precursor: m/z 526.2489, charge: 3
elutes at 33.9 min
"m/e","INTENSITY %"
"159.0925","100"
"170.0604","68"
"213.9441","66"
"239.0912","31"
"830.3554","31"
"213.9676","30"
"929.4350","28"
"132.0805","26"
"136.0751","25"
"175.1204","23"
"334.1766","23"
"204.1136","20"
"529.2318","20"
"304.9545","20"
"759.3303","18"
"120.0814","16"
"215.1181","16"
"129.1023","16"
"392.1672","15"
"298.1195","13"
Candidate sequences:
  WQYGIVATEHGC(+57.02)R	0.99
Mods: carbamidomethylation on C12
Elemental formula: C69H101N21O20S
Theoretical neutral mass: 1575.7252 Da
Cleavages seen: 6 of 12
Ion assignments:
  175.1204 y1
  392.1672 y3
  529.2318 y4
  759.3303 y6
  830.3554 y7
  929.4350 y8
  298.1195 b2-NH3
  334.1766 int YGI
  136.0751 Imm-Y
  159.0925 Imm-W

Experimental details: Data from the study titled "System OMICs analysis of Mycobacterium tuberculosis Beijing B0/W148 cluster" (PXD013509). Organism(s): Mycobacterium tuberculosis. Cells grown statically in Middlebrook 7H9 with OADC, bead-beating lysis, SDS/DTT, 1D SDS-PAGE, in-gel trypsin digestion (fractionated or total load), C18 cleanup; nano-LC C18 with Q Exactive HF, data-dependent top-25 HCD. The sample: material: cells; medium: Middlebrook 7H9 with OADC; extract: whole-cell lysate, in-gel trypsin digest. Peptides were produced with trypsin as the protease.